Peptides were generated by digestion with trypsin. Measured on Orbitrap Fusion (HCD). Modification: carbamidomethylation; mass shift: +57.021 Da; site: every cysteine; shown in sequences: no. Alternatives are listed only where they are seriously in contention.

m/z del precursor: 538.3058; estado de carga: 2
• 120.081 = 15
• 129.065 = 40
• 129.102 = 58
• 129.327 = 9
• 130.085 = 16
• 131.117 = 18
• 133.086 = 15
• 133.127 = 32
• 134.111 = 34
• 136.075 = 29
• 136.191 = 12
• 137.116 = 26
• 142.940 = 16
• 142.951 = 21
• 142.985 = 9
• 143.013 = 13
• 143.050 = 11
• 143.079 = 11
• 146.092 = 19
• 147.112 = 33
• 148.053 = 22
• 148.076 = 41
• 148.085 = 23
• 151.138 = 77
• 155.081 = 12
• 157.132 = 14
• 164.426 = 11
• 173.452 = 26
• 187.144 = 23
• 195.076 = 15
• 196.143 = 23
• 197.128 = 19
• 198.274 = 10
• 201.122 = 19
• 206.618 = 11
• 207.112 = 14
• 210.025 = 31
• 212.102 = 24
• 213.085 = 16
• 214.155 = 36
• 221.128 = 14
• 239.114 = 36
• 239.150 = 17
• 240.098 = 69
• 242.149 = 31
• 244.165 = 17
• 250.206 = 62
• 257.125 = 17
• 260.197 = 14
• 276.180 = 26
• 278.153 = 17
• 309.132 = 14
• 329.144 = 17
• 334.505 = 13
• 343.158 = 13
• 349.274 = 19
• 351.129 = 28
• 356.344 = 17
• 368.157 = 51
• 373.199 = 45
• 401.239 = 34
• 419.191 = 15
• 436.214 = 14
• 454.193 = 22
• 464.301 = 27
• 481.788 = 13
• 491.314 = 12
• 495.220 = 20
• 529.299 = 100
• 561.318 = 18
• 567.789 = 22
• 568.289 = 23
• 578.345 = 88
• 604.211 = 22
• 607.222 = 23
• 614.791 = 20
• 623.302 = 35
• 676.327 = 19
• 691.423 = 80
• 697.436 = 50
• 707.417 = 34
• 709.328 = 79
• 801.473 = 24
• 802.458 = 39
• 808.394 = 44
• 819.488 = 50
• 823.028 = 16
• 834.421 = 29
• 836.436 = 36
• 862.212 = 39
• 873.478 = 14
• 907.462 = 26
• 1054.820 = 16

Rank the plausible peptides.
* QQQLNDVVK(+4.03)	99%

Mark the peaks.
{"133.127": "y1-H2O", "134.111": "y1-NH3", "151.138": "y1", "239.114": "b2-H2O", "240.098": "b2-NH3", "250.206": "y2", "257.125": "b2", "329.144": "int(NDV)", "343.158": "int(LND)", "349.274": "y3", "368.157": "b3-NH3", "401.239": "y7-H2O++", "464.301": "y4", "529.299": "prec-H2O++", "561.318": "y5-NH3", "578.345": "y5", "691.423": "y6", "709.328": "b6-H2O", "801.473": "y7-H2O", "802.458": "y7-NH3", "808.394": "b7-H2O", "819.488": "y7", "907.462": "b8-H2O"}

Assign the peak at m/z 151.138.
The peak at m/z 151.138 is y1: the last residue (K), charge 1+.

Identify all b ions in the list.
b2.

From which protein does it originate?
Coilin (COIL, P38432), residues 436 to 444.

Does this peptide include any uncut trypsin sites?
None.